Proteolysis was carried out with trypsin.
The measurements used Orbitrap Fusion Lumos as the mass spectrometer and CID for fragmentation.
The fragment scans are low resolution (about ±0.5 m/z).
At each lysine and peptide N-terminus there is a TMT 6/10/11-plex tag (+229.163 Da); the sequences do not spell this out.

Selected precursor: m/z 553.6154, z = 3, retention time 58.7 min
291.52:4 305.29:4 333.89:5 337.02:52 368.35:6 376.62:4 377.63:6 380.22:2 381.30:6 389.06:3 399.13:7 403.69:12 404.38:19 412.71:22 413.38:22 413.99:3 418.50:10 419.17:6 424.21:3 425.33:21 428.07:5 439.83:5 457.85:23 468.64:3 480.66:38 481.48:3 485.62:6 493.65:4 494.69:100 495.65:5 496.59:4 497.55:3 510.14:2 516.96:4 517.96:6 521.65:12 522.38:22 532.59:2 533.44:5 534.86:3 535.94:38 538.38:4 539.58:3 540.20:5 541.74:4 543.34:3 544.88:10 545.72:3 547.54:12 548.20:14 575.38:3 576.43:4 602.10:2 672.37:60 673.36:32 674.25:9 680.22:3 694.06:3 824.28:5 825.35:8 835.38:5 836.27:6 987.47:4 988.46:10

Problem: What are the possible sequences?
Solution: {"HEIGSAYPGDEVR": "secure, 99%"}

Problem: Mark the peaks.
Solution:
494.69 → b7²⁺
672.37 → y6
337.02 → y6²⁺
673.36 → y6+i
412.71 → b6²⁺
403.69 → b6-H2O²⁺
418.50 → y7²⁺
835.38 → y7
987.47 → b7
575.38 → y5

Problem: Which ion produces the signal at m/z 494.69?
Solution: You are looking at b7²⁺ at m/z 494.69, which corresponds to the first 7 residues (HEIGSAY), charge 2+.

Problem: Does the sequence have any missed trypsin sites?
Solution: Zero missed sites.